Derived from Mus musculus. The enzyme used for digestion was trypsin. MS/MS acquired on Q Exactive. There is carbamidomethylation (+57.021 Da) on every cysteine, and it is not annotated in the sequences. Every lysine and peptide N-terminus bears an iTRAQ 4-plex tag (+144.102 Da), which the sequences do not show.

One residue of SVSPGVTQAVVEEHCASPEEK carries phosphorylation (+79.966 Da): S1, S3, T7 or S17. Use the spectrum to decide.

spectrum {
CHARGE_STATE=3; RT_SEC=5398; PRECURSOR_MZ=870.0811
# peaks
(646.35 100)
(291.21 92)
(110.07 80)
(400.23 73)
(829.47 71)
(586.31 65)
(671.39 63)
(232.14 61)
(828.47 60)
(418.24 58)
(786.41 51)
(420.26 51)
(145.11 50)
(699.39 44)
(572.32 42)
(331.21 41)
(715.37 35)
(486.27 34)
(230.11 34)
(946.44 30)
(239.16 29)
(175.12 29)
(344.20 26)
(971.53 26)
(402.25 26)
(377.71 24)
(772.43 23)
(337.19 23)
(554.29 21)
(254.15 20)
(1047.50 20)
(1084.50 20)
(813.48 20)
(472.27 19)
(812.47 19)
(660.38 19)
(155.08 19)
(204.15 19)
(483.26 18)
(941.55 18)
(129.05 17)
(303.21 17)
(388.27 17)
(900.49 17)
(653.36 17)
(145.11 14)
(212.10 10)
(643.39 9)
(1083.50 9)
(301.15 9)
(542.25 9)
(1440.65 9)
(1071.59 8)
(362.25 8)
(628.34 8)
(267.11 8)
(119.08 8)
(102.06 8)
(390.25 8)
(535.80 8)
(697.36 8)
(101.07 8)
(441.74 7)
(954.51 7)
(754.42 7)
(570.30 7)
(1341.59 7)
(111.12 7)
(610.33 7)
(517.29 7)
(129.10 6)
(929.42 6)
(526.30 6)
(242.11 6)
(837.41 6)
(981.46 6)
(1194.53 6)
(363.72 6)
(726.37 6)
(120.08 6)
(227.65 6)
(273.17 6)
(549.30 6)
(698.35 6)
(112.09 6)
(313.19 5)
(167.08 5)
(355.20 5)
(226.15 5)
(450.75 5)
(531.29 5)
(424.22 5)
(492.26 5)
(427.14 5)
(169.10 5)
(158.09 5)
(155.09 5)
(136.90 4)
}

Assigned site S17: SVSPGVTQAVVEEHCAS(+79.97)PEEK. With the modification on S17 there is a fit to b7 at 772.43, b8 at 900.49 and b9 at 971.53; with it on T7 there is not. Supporting ion data: b3 at 418.24, b5 at 572.32 and b6 at 671.39. Fit: S17, not S3. ion(s): b1 at 232.14, b3 at 418.24 and b6 at 671.39 | fits: S17 | does not fit: S1.

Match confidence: firm
Labelled peaks: 646.35 -> y4; 291.21 -> y1; 110.07 -> immonium H; 400.23 -> b3-H2O; 671.39 -> b6; 232.14 -> b1; 418.24 -> b3; 786.41 -> y6-H3PO4; 420.26 -> y2; 145.11 -> whole tag; 572.32 -> b5; 331.21 -> b2; 715.37 -> y5-H3PO4; 230.11 -> internal TQ; 946.44 -> y7-H3PO4; 971.53 -> b9; 402.25 -> y2-H2O; 772.43 -> b7; 554.29 -> internal PGVTQA; 254.15 -> internal PGV; 155.08 -> internal PG; 204.15 -> a1; 483.26 -> internal PGVTQ; 303.21 -> a2; 900.49 -> b8; 212.10 -> internal TQ-H2O; 643.39 -> a6; 1083.50 -> y8-H3PO4; 301.15 -> internal TQA; 542.25 -> y8-H3PO4²⁺; 1440.65 -> y11-H3PO4; 628.34 -> y4-H2O; 267.11 -> internal EH; 102.06 -> immonium E; 390.25 -> a3; 101.07 -> immonium Q; 954.51 -> b9-NH3; 754.42 -> b7-H2O; 1341.59 -> y10-H3PO4; 242.11 -> internal SPG; 837.41 -> prec-H3PO4³⁺; 549.30 -> y3; 355.20 -> internal PGVT; 531.29 -> y3-H2O; 427.14 -> internal EHC